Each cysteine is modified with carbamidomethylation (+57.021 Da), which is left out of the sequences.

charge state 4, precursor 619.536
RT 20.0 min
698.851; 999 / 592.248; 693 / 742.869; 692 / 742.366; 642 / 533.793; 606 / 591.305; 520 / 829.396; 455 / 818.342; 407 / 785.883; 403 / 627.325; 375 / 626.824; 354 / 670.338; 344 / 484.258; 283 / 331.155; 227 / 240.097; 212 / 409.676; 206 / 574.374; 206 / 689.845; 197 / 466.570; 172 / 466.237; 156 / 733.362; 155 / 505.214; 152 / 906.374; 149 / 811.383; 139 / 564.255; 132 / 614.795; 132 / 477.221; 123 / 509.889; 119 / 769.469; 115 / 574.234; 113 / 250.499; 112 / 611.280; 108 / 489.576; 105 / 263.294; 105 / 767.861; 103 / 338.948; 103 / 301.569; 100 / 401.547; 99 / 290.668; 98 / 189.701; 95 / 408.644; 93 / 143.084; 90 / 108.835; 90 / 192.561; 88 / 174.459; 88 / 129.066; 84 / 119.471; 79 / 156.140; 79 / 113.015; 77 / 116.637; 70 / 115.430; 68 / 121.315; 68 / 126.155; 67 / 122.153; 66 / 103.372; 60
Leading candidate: (pyro)-QQQHSPESSSGSADVHSVSERPR (prob. 99%)
Monoisotopic mass: 2474.1171 Da | Matched intensity: 72% | Cleavages seen: 12 of 22 | Taxon: Homo sapiens | Order taken from the database: Q1-Q2, Q3-H4, P6-E7, H16-R23
Explained peaks:
- b(2), 240.097
- b(7)^2, 409.676
- y(13)^3, 466.237
- y(13)^3 M+1, 466.570
- a(4), 477.221
- y(8)^2, 484.258
- b(4), 505.214
- y(9)^2, 533.793
- a(5), 564.255
- b(5)-H2O, 574.234
- y(10)^2, 591.305
- b(5), 592.248
- y(11)^2, 626.824
- y(5)-NH3, 627.325
- y(12)^2, 670.338
- y(13)-H2O^2, 689.845
- y(13)^2, 698.851
- y(14)-H2O^2, 733.362
- y(14)^2, 742.366
- y(14)^2 M+1, 742.869
- y(15)^2, 785.883
- b(7), 818.342
- y(16)^2, 829.396

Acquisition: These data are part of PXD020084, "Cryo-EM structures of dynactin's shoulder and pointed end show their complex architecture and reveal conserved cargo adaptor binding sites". The biological source of the sample is Homo sapiens. Recorded for this sample: run type: fraction series; material: purified dynactin complex from brain; treatment: BS3 crosslinking; dose: 1.5 mM BS3; time: 2 hours crosslinking at 4 °C; extract: strong cation exchange crosslink enrichment; fraction: SCX fractions 20-21. Peptides were generated by digestion with trypsin. Mass spectrometer used: Orbitrap Fusion Lumos.